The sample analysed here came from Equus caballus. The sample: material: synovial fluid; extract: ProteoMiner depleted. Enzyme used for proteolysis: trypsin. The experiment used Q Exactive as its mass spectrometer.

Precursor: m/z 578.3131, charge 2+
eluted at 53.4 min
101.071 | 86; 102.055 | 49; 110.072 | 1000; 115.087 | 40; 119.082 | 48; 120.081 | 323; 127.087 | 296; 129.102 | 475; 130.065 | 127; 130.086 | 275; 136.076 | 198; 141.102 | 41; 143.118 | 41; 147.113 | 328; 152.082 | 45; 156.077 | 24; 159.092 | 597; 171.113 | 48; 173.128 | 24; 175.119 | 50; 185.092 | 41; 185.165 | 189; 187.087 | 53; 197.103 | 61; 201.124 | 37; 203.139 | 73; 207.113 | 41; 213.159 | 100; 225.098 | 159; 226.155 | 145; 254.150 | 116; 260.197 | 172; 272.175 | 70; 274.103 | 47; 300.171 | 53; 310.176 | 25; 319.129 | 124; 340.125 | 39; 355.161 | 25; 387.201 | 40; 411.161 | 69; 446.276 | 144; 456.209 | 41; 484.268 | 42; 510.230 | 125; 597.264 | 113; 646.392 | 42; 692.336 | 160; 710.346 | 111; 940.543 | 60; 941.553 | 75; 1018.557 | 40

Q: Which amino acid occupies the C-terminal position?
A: Lysine, K.

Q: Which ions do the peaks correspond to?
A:
147.113 y1
260.197 y2
446.276 y3
646.392 y5
1018.557 y9
225.098 b2
340.125 b3
411.161 b4
510.230 b5
597.264 b6
710.346 b7
129.102 y1-H2O
130.086 y1-NH3
692.336 b7-H2O
197.103 a2
143.118 internal AV-CO
171.113 internal AV
173.128 internal SI-CO
201.124 internal SI
272.175 internal IW-CO
274.103 internal SDA
300.171 internal IW
387.201 internal SIW
110.072 H immonium
159.092 W immonium

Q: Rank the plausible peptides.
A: HSDAVSIWLK
Est. probability: 0.99

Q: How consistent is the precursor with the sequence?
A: m/z calculated: 578.3115. Resulting error: +2.8 ppm.

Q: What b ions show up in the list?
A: b2, b3, b4, b5, b6 and b7.

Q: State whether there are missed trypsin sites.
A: Count: 0.

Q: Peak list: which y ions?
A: y1, y2, y3, y5 and y9.